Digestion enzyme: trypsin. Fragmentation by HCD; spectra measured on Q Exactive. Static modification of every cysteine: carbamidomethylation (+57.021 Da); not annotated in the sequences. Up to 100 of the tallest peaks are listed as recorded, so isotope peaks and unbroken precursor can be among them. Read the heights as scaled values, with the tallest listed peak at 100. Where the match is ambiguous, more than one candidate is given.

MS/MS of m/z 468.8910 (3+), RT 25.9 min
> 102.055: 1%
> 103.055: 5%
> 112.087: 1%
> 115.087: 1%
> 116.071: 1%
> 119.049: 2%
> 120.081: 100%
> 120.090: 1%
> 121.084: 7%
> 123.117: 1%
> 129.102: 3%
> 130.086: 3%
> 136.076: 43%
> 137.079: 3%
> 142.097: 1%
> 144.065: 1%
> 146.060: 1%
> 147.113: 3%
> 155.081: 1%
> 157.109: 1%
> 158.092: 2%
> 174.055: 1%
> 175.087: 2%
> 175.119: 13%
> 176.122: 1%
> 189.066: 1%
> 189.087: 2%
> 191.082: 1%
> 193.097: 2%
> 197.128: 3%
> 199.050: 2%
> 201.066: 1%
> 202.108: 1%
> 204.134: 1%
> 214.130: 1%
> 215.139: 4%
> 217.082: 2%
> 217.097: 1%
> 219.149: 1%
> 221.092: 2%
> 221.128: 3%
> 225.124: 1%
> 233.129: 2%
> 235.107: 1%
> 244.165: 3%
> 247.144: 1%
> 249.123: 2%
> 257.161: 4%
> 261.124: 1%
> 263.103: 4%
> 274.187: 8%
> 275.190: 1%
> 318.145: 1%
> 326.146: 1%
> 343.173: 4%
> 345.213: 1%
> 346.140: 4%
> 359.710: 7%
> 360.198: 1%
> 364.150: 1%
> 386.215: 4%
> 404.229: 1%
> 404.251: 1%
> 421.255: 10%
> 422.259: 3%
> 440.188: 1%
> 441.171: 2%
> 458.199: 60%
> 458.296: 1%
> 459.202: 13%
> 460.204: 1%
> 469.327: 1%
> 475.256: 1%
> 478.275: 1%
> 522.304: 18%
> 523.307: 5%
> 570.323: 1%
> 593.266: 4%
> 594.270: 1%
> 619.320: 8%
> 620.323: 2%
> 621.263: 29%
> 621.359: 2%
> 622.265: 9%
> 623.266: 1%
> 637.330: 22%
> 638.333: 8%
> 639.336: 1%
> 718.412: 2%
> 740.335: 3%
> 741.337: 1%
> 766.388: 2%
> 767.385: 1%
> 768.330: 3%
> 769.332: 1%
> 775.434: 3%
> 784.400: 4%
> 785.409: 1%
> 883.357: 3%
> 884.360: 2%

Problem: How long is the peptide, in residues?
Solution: Number of residues: 11.

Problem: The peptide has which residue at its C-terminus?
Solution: Arginine [R].

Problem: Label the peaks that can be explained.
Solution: 102.055 (imm. E) | 112.087 (imm. R-NH3) | 120.081 (imm. F) | 121.084 (imm. F M+1) | 136.076 (imm. Y) | 137.079 (imm. Y M+1) | 157.109 (y_1-H2O) | 158.092 (y_1-NH3) | 175.119 (y_1) | 176.122 (y_1 M+1) | 189.087 (internal-DT-CO) | 214.130 (b_2) | 217.082 (internal-DT) | 219.149 (internal-FV-CO) | 221.092 (b_4-NH3^2) | 221.128 (internal-TF-CO) | 235.107 (internal-FD-CO) | 247.144 (internal-FV) | 249.123 (internal-TF) | 257.161 (y_2-NH3) | 263.103 (internal-FD) | 274.187 (y_2) | 275.190 (y_2 M+1) | 326.146 (b_3-NH3) | 343.173 (b_3) | 346.140 (internal-FDT-H2O) | 364.150 (internal-FDT) | 404.229 (y_3-NH3) | 421.255 (y_3) | 422.259 (y_3 M+1) | 440.188 (b_4-H2O) | 441.171 (b_4-NH3) | 458.199 (b_4) | 459.202 (b_4 M+1) | 460.204 (b_4 M+2) | 522.304 (y_4) | 523.307 (y_4 M+1) | 593.266 (a_5) | 594.270 (a_5 M+1) | 619.320 (y_5-H2O) | 620.323 (y_5-H2O M+1) | 621.263 (b_5) | 622.265 (b_5 M+1) | 623.266 (b_5 M+2) | 637.330 (y_5) | 638.333 (y_5 M+1) | 639.336 (y_5 M+2) | 740.335 (a_6) | 741.337 (a_6 M+1) | 766.388 (y_6-H2O) | 767.385 (y_6-H2O M+1) | 768.330 (b_6) | 769.332 (b_6 M+1) | 784.400 (y_6) | 785.409 (y_6 M+1) | 883.357 (b_7) | 884.360 (b_7 M+1)

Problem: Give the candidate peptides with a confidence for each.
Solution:
- RGEDYFDTFVR: very high
Likely also present: YGPYLTPK, charge 2, m/z 469.75; its peaks: 147.113 (y_1) | 244.165 (y_2) | 318.145 (b_3) | 345.213 (y_3) | 458.296 (y_4) | 621.359 (y_5) | 718.412 (y_6) | 775.434 (y_7)